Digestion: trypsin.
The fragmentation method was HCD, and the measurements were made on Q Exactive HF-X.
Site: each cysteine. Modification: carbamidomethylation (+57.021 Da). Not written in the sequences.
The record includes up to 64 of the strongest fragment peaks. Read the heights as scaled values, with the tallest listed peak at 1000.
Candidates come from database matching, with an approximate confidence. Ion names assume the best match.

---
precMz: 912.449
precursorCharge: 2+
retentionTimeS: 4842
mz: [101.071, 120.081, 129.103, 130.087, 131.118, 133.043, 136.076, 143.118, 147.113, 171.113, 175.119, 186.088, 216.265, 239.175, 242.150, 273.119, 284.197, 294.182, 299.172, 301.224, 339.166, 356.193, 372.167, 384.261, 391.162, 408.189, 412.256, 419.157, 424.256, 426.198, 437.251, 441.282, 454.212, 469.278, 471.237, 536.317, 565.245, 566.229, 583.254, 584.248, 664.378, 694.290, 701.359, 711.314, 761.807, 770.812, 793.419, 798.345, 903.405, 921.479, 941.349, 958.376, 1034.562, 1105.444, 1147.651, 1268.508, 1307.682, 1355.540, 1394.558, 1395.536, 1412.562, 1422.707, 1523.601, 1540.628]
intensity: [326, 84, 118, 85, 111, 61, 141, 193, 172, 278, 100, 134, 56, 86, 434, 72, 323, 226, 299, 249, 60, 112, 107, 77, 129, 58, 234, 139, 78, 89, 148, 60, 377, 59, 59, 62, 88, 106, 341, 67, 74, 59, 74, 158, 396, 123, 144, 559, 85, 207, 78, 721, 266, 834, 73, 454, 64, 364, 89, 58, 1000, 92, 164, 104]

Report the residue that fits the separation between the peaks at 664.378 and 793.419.
The gap is 129.041, which matches glutamate (E), residue mass 129.043.

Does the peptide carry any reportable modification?
No, none to report.

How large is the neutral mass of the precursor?
Take the m/z, subtract 1.00728, multiply what remains by 2, and you get 1822.883 Da.

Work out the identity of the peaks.
175.119 -> y1, 437.251 -> y3, 536.317 -> y4, 664.378 -> y5, 793.419 -> y6, 921.479 -> y7, 1034.562 -> y8, 1147.651 -> y9, 1307.682 -> y10, 1422.707 -> y11, 242.150 -> b3, 903.405 -> b8, 101.071 -> imm Q, 133.043 -> imm C(cam), 136.076 -> imm Y

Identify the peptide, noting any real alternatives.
{"AAVCDCILQEQVYVR": "90%"}
Another precursor seems to contribute: LGIQGSYFCSQECFK (2+, m/z 912.41): 147.113 -> y1, 171.113 -> b2, 284.197 -> b3, 294.182 -> y2, 412.256 -> b4, 454.212 -> y3, 469.278 -> b5, 583.254 -> y4, 711.314 -> y5, 798.345 -> y6, 958.376 -> y7, 1105.444 -> y8, 1268.508 -> y9, 1355.540 -> y10, 1412.562 -> y11, 1540.628 -> y12